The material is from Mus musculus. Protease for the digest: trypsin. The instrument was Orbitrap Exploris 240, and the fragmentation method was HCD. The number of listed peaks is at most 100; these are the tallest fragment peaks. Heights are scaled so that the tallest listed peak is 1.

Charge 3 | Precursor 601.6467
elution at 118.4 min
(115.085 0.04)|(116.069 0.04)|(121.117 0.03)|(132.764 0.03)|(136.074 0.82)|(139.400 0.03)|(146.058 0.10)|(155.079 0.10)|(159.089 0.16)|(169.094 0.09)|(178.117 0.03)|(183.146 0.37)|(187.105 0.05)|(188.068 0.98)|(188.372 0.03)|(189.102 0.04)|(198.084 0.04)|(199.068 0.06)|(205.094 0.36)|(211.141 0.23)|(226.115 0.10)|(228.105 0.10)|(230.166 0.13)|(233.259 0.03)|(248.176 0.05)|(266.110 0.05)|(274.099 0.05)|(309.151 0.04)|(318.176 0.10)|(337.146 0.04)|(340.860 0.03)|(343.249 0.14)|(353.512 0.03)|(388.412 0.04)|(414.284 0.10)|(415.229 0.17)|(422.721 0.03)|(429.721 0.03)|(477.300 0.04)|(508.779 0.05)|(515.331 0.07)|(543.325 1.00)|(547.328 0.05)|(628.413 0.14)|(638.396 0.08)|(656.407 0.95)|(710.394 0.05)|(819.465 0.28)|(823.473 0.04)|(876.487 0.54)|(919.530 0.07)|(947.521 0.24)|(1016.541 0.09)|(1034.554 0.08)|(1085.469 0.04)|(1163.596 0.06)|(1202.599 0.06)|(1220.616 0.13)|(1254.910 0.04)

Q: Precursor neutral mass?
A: 1801.918 Da, where the mass equals 3 times (m/z − 1.00728).

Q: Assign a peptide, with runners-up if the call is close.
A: [+229.1629]-LAELYGASEGPAPLW
Certainty: very strong, 99%

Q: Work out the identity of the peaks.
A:
Imm-Y 136.074
internal GP 155.079
Imm-W 159.089
internal PA 169.094
internal PL-28 183.146
y1 205.094
internal PL 211.141
internal GPA 226.115
tag ion 230.166
internal SEG 274.099
y2 318.176
b1 343.249
b2 414.284
y3 415.229
a3 515.331
b3 543.325
a4 628.413
b4-18 638.396
b4 656.407
b5 819.465
b6 876.487
a7 919.530
b7 947.521
b8-18 1016.541
b8 1034.554
b9 1163.596
b10-18 1202.599
b10 1220.616

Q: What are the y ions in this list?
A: y1, y2 and y3.

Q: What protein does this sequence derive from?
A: Cadherin-20 (Cdh20, Q9Z0M3), residues 787 to 801.